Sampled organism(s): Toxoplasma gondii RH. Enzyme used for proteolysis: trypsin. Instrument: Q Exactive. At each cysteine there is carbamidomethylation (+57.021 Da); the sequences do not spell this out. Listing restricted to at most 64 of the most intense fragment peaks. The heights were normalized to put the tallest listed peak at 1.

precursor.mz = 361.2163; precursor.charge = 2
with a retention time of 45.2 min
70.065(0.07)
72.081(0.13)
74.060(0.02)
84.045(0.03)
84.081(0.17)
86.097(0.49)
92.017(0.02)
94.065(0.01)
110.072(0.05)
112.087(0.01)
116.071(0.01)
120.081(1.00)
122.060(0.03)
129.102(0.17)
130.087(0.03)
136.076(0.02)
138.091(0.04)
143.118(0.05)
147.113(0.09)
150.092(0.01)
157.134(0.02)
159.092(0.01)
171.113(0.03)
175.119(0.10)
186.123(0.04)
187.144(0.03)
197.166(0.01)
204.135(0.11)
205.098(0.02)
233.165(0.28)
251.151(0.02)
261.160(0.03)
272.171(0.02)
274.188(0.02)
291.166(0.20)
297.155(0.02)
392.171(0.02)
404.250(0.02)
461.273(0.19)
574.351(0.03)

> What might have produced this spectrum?
FLGLSGK (0.99)

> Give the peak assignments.
84.081 imm K-NH3, 86.097 imm L/I, 120.081 imm F, 129.102 y(1)-H2O, 130.087 y(1)-NH3, 143.118 int LG-CO, 147.113 y(1), 171.113 int LG, 186.123 y(2)-H2O, 204.135 y(2), 233.165 a(2), 261.160 b(2), 291.166 y(3), 404.250 y(4), 461.273 y(5), 574.351 y(6)

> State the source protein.
Glutamate/leucine/phenylalanine/valine dehydrogenase family protein (TGVEG_249390, A0A125YQU5), residues 298 to 304; it is shared, with other genes numbering 1.

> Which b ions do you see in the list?
b2.

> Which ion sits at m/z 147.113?
The annotation at m/z 147.113 is y(1), which stands for the last residue (K), charge 1+.

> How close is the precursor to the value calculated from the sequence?
Using the theoretical m/z of 361.2158, one obtains an error of +1.4 ppm.